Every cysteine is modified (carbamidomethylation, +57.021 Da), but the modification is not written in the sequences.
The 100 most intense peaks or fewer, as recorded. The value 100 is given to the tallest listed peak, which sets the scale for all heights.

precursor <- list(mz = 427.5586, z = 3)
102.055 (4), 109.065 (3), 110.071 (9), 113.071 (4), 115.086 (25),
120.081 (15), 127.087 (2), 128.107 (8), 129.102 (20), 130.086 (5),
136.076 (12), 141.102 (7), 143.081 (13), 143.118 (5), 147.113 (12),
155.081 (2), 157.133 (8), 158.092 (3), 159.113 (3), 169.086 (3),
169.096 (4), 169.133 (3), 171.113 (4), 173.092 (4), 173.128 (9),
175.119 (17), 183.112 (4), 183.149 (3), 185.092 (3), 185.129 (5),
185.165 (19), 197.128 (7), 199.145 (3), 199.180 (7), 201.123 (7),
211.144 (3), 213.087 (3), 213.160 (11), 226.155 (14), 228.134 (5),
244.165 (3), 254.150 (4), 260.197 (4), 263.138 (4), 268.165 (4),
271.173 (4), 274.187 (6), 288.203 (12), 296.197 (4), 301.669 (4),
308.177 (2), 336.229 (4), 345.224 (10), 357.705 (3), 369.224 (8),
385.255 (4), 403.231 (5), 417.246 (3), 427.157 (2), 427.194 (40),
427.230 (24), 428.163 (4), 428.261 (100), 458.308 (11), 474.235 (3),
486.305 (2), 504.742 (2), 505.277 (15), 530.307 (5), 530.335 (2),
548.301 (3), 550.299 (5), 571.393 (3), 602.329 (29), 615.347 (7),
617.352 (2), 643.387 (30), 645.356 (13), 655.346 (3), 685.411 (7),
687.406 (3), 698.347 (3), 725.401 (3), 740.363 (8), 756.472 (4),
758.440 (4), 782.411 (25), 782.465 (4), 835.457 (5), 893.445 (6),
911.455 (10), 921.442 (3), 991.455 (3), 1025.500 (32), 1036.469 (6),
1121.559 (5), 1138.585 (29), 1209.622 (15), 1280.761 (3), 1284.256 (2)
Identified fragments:
1025.500  y8
1138.585  y9
115.086  a2
782.411  y6
175.119  y1
1209.622  y10
143.081  b2
645.356  y5
288.203  y2
911.455  y7
110.071  immonium H
893.445  y7-H2O
1121.559  y9-NH3
102.055  immonium E
271.173  y2-NH3
158.092  y1-NH3
417.246  y3
504.742  y8-NH3++
530.335  y4
Putative peptide: AALNEHDLELR
Chance of being right: 0.99
PTMs: none | Share of listed intensity explained: 26% | Measured neutral mass: 1279.654 Da

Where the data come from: The biological source of the sample is Nicotiana benthamiana. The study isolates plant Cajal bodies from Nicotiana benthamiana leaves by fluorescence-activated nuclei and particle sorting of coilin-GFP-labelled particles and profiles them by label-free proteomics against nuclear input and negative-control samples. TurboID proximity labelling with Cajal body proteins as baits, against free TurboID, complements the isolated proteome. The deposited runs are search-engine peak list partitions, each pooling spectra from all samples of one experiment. Formaldehyde-fixed leaves; FANS then FAPS of CoilinA-GFP particles, ultracentrifugation; or TurboID biotin labelling with streptavidin enrichment. SDS-PAGE in-gel digestion, C18 StageTips; nanoLC-MS/MS on Exploris 480 (top20 HCD) or Q Exactive HF (top7). Sample details: material: leaf nuclear fractions and isolated Cajal bodies; extract: fluorescence-activated sorted nuclei and particles, crosslink reversed; method: label-free, Orbitrap Exploris 480, top20 HCD; pooled peak list. Digestion enzyme: trypsin. Where isotope peaks gave a fragment's charge, it was converted to its singly charged m/z.